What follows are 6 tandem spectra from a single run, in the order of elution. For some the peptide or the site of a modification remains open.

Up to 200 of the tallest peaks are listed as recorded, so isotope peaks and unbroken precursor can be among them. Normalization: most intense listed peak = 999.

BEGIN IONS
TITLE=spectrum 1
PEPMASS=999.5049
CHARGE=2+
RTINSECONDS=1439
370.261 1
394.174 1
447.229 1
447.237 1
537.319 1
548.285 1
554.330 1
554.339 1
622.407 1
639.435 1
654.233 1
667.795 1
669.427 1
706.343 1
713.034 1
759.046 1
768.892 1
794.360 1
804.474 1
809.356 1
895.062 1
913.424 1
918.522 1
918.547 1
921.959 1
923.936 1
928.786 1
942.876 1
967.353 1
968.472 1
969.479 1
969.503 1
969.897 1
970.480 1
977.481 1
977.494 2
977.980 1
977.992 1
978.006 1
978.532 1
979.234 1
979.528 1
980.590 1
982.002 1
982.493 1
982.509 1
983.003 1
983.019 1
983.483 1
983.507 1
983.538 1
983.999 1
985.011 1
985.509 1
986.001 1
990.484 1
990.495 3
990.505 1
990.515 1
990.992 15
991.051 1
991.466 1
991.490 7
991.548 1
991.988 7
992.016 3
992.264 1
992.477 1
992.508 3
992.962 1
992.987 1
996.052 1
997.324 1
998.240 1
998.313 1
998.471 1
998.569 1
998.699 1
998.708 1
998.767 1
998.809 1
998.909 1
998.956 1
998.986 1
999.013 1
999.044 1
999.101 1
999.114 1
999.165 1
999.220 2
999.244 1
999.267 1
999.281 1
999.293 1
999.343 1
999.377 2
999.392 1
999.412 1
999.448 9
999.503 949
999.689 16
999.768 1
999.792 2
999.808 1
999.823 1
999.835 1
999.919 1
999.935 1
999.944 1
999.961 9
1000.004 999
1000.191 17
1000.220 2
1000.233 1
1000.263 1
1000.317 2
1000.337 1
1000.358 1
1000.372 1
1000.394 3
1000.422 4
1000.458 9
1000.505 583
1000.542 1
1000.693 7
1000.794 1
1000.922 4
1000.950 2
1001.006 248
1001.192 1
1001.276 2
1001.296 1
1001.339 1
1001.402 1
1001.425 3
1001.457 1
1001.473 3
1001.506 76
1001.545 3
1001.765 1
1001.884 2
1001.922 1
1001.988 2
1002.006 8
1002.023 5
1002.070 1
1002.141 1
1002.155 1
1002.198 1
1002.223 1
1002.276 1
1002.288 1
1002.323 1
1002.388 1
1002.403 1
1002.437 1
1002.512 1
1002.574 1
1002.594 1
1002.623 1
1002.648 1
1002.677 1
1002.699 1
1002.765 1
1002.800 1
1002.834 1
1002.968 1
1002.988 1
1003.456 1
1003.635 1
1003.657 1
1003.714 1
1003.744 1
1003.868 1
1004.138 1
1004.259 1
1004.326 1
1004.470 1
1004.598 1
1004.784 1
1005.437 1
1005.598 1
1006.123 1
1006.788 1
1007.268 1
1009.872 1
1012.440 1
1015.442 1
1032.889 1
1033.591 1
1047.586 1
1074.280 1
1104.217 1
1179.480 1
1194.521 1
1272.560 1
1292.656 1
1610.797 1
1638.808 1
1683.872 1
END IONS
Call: RVLGQLHGGPSSCSATGTNR
Posterior probability: 65%
Could also be: nothing close
Ion assignments:
| m/z | ion |
|---|---|
| 447.229 | y4 |
| 537.319 | b5-NH3 |
| 548.285 | y5 |
| 554.339 | b5 |
| 706.343 | y7 |
| 804.474 | b7 |
| 809.356 | y8 |
| 918.522 | b9 |
| 990.495 | precursor-H2O 2+ |
| 990.992 | precursor-NH3 2+ |
| 991.490 | precursor-NH3 2+ isotope |
| 991.988 | precursor-NH3 2+ 2nd isotope |
| 999.503 | precursor 2+ |
| 1194.521 | y13 |
| 1292.656 | b13 |

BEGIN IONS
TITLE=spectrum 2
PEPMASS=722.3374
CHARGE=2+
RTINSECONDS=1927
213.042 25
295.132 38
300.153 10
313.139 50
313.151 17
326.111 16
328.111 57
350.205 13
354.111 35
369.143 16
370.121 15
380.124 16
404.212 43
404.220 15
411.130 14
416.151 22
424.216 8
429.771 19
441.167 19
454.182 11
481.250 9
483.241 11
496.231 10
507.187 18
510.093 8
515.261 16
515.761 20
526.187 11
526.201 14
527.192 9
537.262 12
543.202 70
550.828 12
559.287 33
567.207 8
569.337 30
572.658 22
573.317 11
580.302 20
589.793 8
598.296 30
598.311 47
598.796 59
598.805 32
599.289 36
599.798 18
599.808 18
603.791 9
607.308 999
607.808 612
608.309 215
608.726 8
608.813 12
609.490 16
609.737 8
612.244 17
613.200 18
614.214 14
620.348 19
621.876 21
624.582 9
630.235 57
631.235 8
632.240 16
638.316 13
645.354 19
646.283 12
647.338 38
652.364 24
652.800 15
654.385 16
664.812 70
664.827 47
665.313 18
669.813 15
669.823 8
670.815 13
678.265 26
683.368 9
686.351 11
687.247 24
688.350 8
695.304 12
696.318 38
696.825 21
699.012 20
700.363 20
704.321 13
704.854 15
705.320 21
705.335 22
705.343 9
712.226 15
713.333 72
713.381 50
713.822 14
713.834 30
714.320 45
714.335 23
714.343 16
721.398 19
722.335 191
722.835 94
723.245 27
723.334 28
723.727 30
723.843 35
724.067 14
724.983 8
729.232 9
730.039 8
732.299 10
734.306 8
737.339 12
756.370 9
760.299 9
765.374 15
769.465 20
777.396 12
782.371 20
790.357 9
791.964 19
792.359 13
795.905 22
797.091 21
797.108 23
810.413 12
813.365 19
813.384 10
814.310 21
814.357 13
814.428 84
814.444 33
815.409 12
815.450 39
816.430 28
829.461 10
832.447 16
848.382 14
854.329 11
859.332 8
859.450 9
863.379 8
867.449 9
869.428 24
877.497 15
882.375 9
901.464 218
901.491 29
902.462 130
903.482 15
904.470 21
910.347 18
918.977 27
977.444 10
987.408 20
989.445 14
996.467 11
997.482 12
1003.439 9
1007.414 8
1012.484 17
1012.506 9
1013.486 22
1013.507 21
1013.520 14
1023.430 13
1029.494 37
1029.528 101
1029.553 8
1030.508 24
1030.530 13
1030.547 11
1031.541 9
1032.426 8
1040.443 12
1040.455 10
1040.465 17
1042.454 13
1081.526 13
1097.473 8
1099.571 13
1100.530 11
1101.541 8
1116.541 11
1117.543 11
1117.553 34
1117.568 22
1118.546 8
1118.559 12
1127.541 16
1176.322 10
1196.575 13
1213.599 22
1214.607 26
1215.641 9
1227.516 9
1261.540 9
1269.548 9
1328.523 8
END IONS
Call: DDPSQSTN[Ammonia-loss]VLGEAK
Posterior probability: 70%
Could also be: nothing close
Ion assignments:
| m/z | ion |
|---|---|
| 300.153 | int. LGE |
| 313.151 | int. PSQ |
| 328.111 | b3 |
| 404.212 | y4 |
| 515.261 | y10 2+ |
| 515.761 | y10 2+ isotope |
| 526.187 | b5-NH3 |
| 543.202 | b5 |
| 598.296 | y12-H2O 2+ |
| 598.796 | y12-NH3 2+ |
| 607.308 | y12 2+ |
| 607.808 | y12 2+ isotope |
| 608.309 | y12 2+ 2nd isotope |
| 608.813 | y12 2+ 3rd isotope |
| 613.200 | b6-NH3 |
| 630.235 | b6 |
| 631.235 | b6 isotope |
| 664.827 | y13 2+ |
| 713.333 | precursor-H2O 2+ |
| 713.381 | y7 |
| 713.822 | precursor-NH3 2+ |
| 713.834 | precursor-H2O 2+ isotope |
| 714.335 | precursor-H2O 2+ 2nd isotope |
| 722.335 | precursor 2+ |
| 722.835 | precursor 2+ isotope |
| 723.334 | precursor 2+ 2nd isotope |
| 814.428 | y8 |
| 901.464 | y9 |
| 902.462 | y9 isotope |
| 910.347 | b9-NH3 |
| 1012.484 | y10-NH3 |
| 1023.430 | b10-NH3 |
| 1029.528 | y10 |
| 1030.530 | y10 isotope |
| 1031.541 | y10 2nd isotope |
| 1040.465 | b10 |
| 1097.473 | b11 |
| 1116.541 | y11 |
| 1117.543 | y11 isotope |
| 1118.546 | y11 2nd isotope |
| 1196.575 | y12-NH3 |
| 1213.599 | y12 |
| 1214.607 | y12 isotope |

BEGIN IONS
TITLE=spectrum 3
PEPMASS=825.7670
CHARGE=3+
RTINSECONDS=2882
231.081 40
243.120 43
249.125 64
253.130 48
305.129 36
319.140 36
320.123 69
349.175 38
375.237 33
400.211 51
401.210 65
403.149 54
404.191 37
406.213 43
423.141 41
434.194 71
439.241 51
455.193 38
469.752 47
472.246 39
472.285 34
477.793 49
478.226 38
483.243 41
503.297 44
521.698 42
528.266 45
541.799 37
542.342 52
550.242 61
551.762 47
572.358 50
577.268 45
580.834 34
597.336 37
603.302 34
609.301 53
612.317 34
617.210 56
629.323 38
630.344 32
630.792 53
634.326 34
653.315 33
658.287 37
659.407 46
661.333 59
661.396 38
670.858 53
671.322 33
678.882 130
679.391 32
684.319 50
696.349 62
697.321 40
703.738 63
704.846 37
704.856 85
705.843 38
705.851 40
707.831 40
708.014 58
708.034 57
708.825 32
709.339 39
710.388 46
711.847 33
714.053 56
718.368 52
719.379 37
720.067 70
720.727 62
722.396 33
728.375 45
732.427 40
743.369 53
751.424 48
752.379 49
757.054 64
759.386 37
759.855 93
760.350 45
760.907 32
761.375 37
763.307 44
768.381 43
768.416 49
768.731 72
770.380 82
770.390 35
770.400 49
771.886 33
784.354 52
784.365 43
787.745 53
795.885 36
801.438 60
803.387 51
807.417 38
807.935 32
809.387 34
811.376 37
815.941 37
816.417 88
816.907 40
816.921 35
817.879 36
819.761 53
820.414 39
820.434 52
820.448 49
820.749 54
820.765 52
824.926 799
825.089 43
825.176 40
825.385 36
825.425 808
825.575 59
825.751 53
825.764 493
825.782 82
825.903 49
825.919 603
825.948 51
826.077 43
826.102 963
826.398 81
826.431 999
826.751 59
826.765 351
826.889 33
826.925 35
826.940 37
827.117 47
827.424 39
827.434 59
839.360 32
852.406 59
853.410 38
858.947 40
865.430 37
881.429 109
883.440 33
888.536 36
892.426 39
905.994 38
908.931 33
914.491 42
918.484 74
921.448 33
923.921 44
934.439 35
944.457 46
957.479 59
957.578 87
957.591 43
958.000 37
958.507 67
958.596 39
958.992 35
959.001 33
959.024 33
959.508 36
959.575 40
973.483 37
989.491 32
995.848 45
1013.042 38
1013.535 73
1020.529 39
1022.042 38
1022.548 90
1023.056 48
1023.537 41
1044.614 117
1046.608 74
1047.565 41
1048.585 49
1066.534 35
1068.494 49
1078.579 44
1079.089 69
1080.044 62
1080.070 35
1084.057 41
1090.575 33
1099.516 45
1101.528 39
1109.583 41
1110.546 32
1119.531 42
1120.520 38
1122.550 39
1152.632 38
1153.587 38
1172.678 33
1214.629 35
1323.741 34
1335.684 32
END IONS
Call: N[Deamidated]GFIQSLKDDPSQSANLLAEAKK
Posterior probability: 55%
Could also be: nothing close
Ion assignments:
| m/z | ion |
|---|---|
| 320.123 | b3 |
| 551.762 | b10-NH3 2+ |
| 630.344 | y12 2+ |
| 659.407 | y6 |
| 678.882 | y13 2+ |
| 707.831 | b13-NH3 2+ |
| 743.369 | b7-H2O |
| 759.855 | b14 2+ |
| 760.350 | b14 2+ isotope |
| 761.375 | b7 |
| 768.416 | y21 3+ |
| 819.761 | precursor-H2O 3+ |
| 825.764 | precursor 3+ |
| 852.406 | b16 2+ |
| 908.931 | b17 2+ |
| 914.491 | y17 2+ |
| 957.578 | y9 |
| 958.000 | y18 2+ |
| 958.507 | y18 2+ isotope |
| 959.001 | y18 2+ 2nd isotope |
| 959.508 | y18 2+ 3rd isotope |
| 1013.042 | y19-H2O 2+ |
| 1013.535 | y19-NH3 2+ |
| 1022.042 | y19 2+ |
| 1022.548 | y19 2+ isotope |
| 1023.056 | y19 2+ 2nd isotope |
| 1044.614 | y10 |
| 1078.579 | y20 2+ |
| 1079.089 | y20 2+ isotope |
| 1101.528 | b10-H2O |
| 1119.531 | b10 |

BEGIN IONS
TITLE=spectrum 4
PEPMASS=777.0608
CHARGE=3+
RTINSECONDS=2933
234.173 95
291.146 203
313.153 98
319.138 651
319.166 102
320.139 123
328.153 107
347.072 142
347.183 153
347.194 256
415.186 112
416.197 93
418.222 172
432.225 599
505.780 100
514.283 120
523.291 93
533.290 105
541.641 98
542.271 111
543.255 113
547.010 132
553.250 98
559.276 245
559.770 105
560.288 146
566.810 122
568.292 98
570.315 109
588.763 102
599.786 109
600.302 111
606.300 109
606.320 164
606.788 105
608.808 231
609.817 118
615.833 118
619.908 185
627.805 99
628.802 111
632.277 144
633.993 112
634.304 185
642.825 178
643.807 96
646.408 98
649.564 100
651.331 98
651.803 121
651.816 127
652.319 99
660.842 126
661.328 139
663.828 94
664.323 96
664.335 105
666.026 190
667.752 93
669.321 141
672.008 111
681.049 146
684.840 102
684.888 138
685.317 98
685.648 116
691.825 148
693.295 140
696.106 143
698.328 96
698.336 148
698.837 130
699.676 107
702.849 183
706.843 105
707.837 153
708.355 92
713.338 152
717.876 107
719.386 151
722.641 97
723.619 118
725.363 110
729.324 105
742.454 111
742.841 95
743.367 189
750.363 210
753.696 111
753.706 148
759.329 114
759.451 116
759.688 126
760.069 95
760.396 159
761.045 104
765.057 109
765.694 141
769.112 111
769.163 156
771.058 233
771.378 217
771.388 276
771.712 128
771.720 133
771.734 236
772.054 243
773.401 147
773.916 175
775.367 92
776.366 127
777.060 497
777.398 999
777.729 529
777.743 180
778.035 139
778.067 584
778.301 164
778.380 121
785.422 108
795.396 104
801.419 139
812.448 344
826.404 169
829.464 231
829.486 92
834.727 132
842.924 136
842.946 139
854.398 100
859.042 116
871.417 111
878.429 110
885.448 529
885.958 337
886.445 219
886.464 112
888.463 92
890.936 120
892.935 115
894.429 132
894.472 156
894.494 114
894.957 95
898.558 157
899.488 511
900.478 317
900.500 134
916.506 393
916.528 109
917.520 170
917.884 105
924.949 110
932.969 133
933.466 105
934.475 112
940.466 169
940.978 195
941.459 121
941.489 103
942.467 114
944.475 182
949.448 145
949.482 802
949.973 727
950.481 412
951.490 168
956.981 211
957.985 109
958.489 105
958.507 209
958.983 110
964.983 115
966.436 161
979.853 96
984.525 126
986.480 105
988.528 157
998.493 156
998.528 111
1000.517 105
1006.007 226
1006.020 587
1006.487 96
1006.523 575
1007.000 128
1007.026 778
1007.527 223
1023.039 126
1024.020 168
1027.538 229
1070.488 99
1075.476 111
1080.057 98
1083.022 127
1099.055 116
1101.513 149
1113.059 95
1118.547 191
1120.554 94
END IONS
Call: unassigned

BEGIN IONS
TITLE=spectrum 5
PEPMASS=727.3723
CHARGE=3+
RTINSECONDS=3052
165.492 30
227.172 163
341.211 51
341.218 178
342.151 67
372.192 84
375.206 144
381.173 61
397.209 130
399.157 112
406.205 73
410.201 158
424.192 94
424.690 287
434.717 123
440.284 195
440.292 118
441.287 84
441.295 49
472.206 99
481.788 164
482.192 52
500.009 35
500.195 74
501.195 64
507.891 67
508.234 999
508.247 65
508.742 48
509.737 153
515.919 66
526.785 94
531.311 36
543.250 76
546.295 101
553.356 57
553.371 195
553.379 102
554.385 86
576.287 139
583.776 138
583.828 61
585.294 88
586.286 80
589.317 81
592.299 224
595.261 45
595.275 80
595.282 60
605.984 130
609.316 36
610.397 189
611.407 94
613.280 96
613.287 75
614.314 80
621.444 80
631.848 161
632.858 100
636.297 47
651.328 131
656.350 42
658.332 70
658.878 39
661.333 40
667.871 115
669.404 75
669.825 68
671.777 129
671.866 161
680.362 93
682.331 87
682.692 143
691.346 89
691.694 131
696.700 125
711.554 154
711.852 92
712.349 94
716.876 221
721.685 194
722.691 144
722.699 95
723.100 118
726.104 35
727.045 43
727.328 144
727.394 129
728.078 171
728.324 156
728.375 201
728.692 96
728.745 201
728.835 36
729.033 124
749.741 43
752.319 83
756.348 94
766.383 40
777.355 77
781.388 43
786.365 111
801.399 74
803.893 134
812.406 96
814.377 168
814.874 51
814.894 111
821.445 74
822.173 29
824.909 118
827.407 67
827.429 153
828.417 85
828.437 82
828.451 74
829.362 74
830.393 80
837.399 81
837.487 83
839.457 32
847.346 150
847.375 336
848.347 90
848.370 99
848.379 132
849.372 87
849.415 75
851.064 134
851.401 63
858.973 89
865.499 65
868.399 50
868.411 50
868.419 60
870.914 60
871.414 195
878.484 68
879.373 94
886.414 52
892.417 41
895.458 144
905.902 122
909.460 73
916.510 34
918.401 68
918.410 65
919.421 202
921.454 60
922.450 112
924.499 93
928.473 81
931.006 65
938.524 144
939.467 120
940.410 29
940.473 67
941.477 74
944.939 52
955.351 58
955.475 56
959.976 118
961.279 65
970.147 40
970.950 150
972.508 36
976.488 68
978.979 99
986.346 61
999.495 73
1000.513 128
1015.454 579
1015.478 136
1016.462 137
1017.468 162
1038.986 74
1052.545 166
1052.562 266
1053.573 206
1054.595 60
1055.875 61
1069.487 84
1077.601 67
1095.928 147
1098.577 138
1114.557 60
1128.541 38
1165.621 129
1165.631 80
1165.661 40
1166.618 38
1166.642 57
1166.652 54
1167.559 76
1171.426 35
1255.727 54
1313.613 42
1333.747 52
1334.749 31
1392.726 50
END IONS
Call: IINVIGPETDIPAPDMNTGGR
Posterior probability: 90%
Could also be: nothing close
Ion assignments:
| m/z | ion |
|---|---|
| 227.172 | b2 |
| 341.218 | b3 |
| 372.192 | y4-H2O |
| 381.173 | int. PAPD |
| 397.209 | int. IGPE |
| 424.192 | y8 2+ |
| 440.284 | b4 |
| 441.287 | b4 isotope |
| 508.234 | y10 2+ |
| 553.371 | b5 |
| 610.397 | b6 |
| 613.287 | y12-H2O 2+ |
| 721.685 | precursor-NH3 3+ |
| 777.355 | y15-NH3 2+ |
| 814.377 | y16 2+ |
| 814.874 | y16 2+ isotope |
| 829.362 | y8-H2O |
| 847.375 | y8 |
| 848.379 | y8 isotope |
| 870.914 | y17 2+ |
| 918.410 | y9 |
| 1015.454 | y10 |
| 1016.462 | y10 isotope |
| 1017.468 | y10 2nd isotope |
| 1052.562 | b10 |
| 1053.573 | b10 isotope |
| 1128.541 | y11 |
| 1165.631 | b11 |
| 1166.642 | b11 isotope |
| 1333.747 | b13 |
| 1334.749 | b13 isotope |

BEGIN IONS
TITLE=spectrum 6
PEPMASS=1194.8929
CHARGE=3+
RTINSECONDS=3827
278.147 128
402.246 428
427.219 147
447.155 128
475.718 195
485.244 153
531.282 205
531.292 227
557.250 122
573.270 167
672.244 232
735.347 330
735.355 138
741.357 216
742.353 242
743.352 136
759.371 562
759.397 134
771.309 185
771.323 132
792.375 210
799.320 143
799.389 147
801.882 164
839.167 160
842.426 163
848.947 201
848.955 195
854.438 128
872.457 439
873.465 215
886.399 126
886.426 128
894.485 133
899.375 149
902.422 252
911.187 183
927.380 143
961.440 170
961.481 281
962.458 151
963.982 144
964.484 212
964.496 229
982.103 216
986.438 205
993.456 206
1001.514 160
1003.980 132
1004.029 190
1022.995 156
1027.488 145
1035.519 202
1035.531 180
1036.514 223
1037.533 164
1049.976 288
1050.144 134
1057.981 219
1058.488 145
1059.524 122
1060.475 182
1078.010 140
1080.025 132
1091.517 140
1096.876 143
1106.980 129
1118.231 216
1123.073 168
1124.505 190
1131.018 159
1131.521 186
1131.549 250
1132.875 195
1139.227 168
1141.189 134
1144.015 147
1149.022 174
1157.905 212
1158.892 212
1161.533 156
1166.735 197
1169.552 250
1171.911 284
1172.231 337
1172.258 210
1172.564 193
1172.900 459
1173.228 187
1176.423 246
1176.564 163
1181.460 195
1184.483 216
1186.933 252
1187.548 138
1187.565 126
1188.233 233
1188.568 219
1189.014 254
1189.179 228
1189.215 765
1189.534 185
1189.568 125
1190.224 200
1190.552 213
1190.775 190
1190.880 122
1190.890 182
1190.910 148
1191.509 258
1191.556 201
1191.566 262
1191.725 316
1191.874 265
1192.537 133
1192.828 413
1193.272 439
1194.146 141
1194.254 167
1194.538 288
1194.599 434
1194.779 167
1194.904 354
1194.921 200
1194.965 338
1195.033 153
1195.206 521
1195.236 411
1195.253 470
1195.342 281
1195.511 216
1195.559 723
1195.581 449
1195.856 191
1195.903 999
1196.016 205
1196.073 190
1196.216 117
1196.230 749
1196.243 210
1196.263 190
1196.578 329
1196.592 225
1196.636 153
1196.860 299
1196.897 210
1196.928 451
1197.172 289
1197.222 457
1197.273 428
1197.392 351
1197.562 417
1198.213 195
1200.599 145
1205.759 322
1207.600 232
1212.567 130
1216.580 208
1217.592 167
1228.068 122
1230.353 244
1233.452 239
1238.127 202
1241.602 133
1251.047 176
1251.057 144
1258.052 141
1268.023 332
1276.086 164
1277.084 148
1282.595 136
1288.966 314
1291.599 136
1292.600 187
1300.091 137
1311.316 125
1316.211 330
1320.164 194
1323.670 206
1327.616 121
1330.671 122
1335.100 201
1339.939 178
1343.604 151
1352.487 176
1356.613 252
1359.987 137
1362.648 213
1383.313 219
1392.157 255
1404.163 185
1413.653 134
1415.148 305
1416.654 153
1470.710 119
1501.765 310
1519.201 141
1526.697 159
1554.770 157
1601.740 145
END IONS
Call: TP[Oxidation]EVTC[Carbamidomethyl]VVVDVSQDDPEVQFTWYINNEQVR
Posterior probability: 30%
Could also be: nothing close
Ion assignments:
| m/z | ion |
|---|---|
| 402.246 | y3 |
| 531.292 | y4 |
| 735.355 | y11 2+ |
| 741.357 | y6-H2O |
| 742.353 | y6-NH3 |
| 743.352 | y6-NH3 isotope |
| 759.371 | y6 |
| 799.389 | y12 2+ |
| 854.438 | y7-H2O |
| 872.457 | y7 |
| 873.465 | y7 isotope |
| 902.422 | b8 |
| 1001.514 | b9 |
| 1035.519 | y8 |
| 1036.514 | y8 isotope |
| 1189.215 | precursor-NH3 3+ |
| 1282.595 | y21-H2O 2+ |
| 1291.599 | y21 2+ |
| 1413.653 | b13-NH3 |

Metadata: Sample from Candidatus Lokiarchaeum ossiferum. Conditions of this sample: material: formaldehyde-crosslinked cell lysate; treatment: anti-Lokiactin antibody pull-down; extract: immunoprecipitation, on-bead digest. Proteins were proteolysed with trypsin. The mass spectrometer was timsTOF HT.